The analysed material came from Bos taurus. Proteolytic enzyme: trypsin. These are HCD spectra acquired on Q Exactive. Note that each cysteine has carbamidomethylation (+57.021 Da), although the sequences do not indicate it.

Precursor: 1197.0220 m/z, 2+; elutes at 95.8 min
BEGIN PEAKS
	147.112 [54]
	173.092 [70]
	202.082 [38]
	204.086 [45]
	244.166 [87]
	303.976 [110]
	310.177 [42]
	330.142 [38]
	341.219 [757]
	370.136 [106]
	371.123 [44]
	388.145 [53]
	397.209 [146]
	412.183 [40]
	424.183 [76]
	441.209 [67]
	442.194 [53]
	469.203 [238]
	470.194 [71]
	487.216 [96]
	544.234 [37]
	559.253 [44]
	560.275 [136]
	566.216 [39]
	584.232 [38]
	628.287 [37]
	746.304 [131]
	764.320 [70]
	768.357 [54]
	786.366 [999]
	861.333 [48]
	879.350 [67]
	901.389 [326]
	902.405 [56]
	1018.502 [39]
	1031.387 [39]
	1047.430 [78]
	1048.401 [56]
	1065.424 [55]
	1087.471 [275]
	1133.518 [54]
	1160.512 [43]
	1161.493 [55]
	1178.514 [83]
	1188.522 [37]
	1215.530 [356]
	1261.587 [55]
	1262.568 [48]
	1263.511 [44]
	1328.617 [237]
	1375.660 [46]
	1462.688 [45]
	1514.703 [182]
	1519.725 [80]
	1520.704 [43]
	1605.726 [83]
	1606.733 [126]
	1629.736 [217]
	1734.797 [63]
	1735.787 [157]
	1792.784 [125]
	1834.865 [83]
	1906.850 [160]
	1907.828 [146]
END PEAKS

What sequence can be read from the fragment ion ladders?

The precursor at m/z 1197.0220, charge 2+, has a neutral mass of 2392.029 Da.

y fragments, read from the C-terminus, starting with one water and one proton (19.018):
y1 147.112: +128.094 = K
y2 310.177: +163.065 = Y
y3 397.209: +87.032 = S
y4 560.275: +163.066 = Y
y6 786.366: +226.091 = a gap (could be E + P, in either order)
y7 901.389: +115.023 = D
y8 1087.471: +186.082 = W
y9 1215.530: +128.059 = Q
y10 1328.617: +113.087 = L/I
y11 1514.703: +186.086 = W
y12 1629.736: +115.033 = D
y13 1792.784: +163.048 = Y
Step from the last y ion to MH+: 600.25 = a gap that this step does not resolve

b ions read from the N-terminal end; the starting point is a proton (1.007):
b? 388.145: +387.138 = a gap that this step does not resolve
b? 487.216: +99.071 = V
b? 764.320: +277.104 = a gap (could be N + Y, in either order)
b? 879.350: +115.030 = D
b? 1065.424: +186.074 = W
b? 1178.514: +113.090 = L/I

b 487.216 plus y 1792.784 differs from the neutral mass plus two protons by 114.04 = N

These singly charged ions give only part of the sequence: <gap 387.138>VNYDWLQWD<gap 226.091>YSYK. L stands for leucine or isoleucine, which have the same mass.

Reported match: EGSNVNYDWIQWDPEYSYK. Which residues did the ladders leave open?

EGSN accounts for the 387.138 gap (calc. 387.139).
PE accounts for the 226.091 gap (calc. 226.095).
Whole peptide: calculated 2392.028 Da, measured 2392.029.

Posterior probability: 99%
Matched peaks: 147.112 -> y_1 | 310.177 -> y_2 | 397.209 -> y_3 | 560.275 -> y_4 | 786.366 -> y_6 | 901.389 -> y_7 | 1087.471 -> y_8 | 1215.530 -> y_9 | 1328.617 -> y_10 | 1514.703 -> y_11 | 1629.736 -> y_12 | 1792.784 -> y_13 | 1906.850 -> y_14 | 388.145 -> b_4 | 487.216 -> b_5 | 764.320 -> b_7 | 879.350 -> b_8 | 1065.424 -> b_9 | 1178.514 -> b_10 | 768.357 -> y_6-H2O | 370.136 -> b_4-H2O | 371.123 -> b_4-NH3 | 469.203 -> b_5-H2O | 470.194 -> b_5-NH3 | 584.232 -> b_6-NH3 | 746.304 -> b_7-H2O | 861.333 -> b_8-H2O | 1047.430 -> b_9-H2O | 1048.401 -> b_9-NH3 | 1160.512 -> b_10-H2O | 1161.493 -> b_10-NH3 | 1188.522 -> precursor-NH3²⁺ | 202.082 -> int(SN)